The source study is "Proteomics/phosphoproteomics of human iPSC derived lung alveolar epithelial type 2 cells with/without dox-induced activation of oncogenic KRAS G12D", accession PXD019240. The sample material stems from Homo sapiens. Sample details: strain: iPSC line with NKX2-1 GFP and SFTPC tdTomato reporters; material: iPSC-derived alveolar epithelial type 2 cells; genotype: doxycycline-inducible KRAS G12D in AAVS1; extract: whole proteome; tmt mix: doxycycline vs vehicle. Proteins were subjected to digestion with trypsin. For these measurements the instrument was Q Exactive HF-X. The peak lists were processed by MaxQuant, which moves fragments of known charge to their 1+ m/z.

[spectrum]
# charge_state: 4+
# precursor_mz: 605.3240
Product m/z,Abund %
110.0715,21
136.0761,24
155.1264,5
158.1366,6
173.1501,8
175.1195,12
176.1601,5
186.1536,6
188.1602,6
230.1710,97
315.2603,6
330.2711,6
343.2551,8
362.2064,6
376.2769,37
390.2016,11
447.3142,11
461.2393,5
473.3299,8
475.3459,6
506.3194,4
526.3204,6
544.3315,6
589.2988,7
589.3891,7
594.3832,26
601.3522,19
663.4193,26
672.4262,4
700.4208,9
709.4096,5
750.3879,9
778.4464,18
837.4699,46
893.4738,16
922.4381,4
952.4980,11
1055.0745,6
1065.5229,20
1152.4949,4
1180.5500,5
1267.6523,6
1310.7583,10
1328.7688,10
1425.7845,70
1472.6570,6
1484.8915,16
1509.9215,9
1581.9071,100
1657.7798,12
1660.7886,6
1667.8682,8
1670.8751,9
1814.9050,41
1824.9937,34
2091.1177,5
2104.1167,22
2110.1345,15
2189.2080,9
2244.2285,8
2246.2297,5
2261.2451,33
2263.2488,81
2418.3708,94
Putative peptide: (ac)-GSK(tmt)GVYQYHWQSHNVK(tmt)
Chance of being right: 0.90
Mods: acetylation on the N-terminus, a TMT 6/10/11-plex tag on K3 and a TMT 6/10/11-plex tag on K16
Chemical formula: C105[13C]8H166N28[15N]2O29
Calculated monoisotopic mass: 2417.2646 Da
Precursor mass error: +0.9 ppm
Bonds covered: 6 of 15
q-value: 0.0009
Protein match: Unconventional myosin-Ie (MYO1E, Q12965)
Residues: 2-17
Species: Homo sapiens
Neutral mass: 2417.267 Da
Ion assignments:
y1: 376.2769
y2: 475.3459
y3: 589.3891
b3: 544.3315
b4: 601.3522
b5: 700.4208
b3-H2O: 526.3204
a5: 672.4262
H immonium: 110.0715
Y immonium: 136.0761
tag ion: 230.1710